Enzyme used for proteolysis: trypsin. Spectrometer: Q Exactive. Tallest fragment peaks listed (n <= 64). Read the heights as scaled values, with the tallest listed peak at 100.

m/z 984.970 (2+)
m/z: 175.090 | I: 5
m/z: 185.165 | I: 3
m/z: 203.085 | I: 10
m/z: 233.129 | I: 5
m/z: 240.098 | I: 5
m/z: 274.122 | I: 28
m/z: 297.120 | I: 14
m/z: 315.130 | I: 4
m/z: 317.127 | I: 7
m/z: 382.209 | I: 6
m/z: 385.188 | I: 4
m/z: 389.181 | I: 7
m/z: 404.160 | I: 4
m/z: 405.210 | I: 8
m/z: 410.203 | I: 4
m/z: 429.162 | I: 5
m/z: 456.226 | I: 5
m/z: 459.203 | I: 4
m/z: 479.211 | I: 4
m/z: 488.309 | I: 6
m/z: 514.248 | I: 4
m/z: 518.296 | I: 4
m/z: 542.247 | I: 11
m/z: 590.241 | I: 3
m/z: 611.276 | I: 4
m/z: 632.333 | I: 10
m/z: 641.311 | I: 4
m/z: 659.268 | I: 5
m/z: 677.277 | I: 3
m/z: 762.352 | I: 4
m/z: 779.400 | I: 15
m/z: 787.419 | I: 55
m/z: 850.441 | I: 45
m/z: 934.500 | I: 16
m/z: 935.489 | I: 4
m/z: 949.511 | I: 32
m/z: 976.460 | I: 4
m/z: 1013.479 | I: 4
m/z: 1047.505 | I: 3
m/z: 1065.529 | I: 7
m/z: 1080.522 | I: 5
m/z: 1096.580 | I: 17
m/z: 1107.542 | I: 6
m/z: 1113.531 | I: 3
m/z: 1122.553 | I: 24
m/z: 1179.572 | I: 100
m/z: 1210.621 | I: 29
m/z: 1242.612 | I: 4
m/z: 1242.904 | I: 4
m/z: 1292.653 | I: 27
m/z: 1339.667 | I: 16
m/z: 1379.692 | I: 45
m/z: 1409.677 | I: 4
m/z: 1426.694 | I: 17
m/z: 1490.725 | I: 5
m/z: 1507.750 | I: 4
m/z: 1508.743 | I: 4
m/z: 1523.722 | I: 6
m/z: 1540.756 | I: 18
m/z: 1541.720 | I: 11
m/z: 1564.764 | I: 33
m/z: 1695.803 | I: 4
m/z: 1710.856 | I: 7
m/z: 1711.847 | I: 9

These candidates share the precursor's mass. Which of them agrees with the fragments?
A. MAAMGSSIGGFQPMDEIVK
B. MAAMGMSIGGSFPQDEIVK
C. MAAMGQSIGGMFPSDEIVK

Answer: C

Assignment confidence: 0.99
Peak identities:
  488.31 y(4)+
  787.42 y(7)+
  934.50 y(8)+
  1065.53 y(9)+
  1122.55 y(10)+
  1179.57 y(11)+
  1292.65 y(12)+
  1379.69 y(13)+
  1507.75 y(14)+
  1564.76 y(15)+
  1695.80 y(16)+
  203.09 b(2)+
  274.12 b(3)+
  590.24 b(6)+
  677.28 b(7)+
  1047.51 y(9)-H2O+
  1490.73 y(14)-NH3+
  659.27 b(7)-H2O+
  175.09 a(2)+
  976.46 prec-NH3++
  317.13 int. MGQ
  404.16 int. MGQS
  429.16 int. PSDE
  542.25 int. PSDEI
  641.31 int. PSDEIV
  1508.74 y(14)+ M+1
Likely also present: EQGLNSENFVAFNLTER, 2+, precursor 984.48. Ions: b(3)+ 315.13, y(3)+ 405.21, y(4)+ 518.30, y(5)+ 632.33, y(6)+ 779.40, y(7)+ 850.44, y(8)+ 949.51, y(9)+ 1096.58, y(10)+ 1210.62, y(11)+ 1339.67, y(12)+ 1426.69, y(15)+ 1710.86